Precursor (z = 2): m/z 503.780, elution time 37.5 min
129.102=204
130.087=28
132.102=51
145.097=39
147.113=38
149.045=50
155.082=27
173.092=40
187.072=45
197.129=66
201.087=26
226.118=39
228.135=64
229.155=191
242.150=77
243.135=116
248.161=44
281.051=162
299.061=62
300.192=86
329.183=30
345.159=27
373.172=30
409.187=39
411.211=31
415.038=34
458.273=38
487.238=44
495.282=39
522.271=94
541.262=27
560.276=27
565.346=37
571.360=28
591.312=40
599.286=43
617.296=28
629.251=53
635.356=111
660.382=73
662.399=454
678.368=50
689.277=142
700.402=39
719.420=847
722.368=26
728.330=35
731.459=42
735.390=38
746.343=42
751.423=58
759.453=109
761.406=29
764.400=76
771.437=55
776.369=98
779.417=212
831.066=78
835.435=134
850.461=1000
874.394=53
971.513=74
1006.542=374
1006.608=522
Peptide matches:
1. GVMGPYVRK (99%)
Modifications: none
Elemental formula: C45H75N13O11S
Intensity explained: 38%
Bond coverage: 5 of 8
Protein match: Phosphoglucomutase-like protein 5 (PGM5, Q15124)
Location: 232-240
Observed mass: 1005.545 Da
Order not shown by the fragments: G1-V2, Y6-R8
Marked peaks: 129.102 [a2], 130.087 [y1-NH3], 147.113 [y1], 345.159 [b4], 565.346 [y4], 662.399 [y5], 719.420 [y6], 850.461 [y7]
Likely also present: ATAELIM[+15.9949]SR, charge 2, m/z 504.26; its peaks: 173.092 [b2], 373.172 [b4], 409.187 [y3], 522.271 [y4], 635.356 [y5], 764.400 [y6], 835.435 [y7]

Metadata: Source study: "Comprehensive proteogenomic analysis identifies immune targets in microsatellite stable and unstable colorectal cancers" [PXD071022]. Species sampled: Homo sapiens. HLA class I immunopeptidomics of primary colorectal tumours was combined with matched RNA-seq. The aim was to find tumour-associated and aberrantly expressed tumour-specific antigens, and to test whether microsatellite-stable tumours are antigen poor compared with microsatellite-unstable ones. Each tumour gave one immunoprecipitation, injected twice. Digestion enzyme: none used. Measured on Orbitrap Ascend.